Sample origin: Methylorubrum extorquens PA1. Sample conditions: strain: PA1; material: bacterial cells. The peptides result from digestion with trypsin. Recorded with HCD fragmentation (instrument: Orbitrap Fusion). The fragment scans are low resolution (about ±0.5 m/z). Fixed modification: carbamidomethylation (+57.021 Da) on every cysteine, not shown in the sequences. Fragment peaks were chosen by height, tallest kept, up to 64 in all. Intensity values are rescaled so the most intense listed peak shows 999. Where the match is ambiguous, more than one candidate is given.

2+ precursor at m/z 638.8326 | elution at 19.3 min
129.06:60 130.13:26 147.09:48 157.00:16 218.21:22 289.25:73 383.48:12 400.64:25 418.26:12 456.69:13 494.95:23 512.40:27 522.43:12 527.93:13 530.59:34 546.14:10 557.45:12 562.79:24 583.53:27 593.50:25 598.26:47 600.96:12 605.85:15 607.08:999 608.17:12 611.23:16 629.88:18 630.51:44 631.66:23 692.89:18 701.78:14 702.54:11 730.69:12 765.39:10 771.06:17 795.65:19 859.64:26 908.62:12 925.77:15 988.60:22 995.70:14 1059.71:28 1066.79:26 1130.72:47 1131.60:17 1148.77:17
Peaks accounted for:
y1 +K: 147.09
y2 +A: 218.21
y3 +A: 289.25
b4: 512.40
b5 +A: 583.53
b7 +M(+15.99)E: 859.64
b8 +E: 988.60
b8++: 494.95
b9 +A: 1059.71
b10 +A: 1130.72
b10 isotope: 1131.60
Matches:
1. RILEAM(+15.99)EEAAK | very strong
Mods: oxidation on M6 | Monoisotopic mass: 1275.6493 Da | Bonds covered: 6 of 10 | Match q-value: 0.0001 | From protein: CoA ester lyase (mclA, P71503) | Protein positions: 280-290 | Observed mass: 1275.651 Da